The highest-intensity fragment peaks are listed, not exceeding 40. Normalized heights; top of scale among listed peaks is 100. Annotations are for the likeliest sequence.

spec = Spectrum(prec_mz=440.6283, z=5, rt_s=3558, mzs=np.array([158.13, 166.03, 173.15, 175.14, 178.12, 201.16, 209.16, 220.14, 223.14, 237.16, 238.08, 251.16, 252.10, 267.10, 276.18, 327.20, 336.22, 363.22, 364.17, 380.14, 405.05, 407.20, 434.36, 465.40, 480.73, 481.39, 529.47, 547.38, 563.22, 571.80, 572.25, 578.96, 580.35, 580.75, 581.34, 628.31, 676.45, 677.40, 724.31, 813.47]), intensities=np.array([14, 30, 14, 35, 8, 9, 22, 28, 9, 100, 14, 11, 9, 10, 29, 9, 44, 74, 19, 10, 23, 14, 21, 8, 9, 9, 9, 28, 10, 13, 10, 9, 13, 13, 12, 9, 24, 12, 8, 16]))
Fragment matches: y1 at 175.14, y2 at 276.18, y3 at 363.22, y4 at 434.36, y5 at 547.38, y6 at 676.45, y7 at 813.47, b2 at 237.16, b3 at 336.22, b4 at 465.40, b5 at 580.35, b8(2+) at 480.73, b10(2+) at 580.75, y1-17 at 158.13, b10-18(2+) at 571.80, b11-18(2+) at 628.31, a2 at 209.16, y3 13C at 364.17, y6 13C at 677.40
Top candidate: VHVEDENHISLLHELASTR
Estimated confidence: 99%
Intensity explained: 65%; Bond coverage: 13 of 18; Observed mass: 2198.105 Da; Order not shown by the fragments: V1-H2, E6-H8, I9-S10

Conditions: Enzyme: trypsin. Ions fragmented via HCD. The fragment scans are low resolution (about ±0.5 m/z).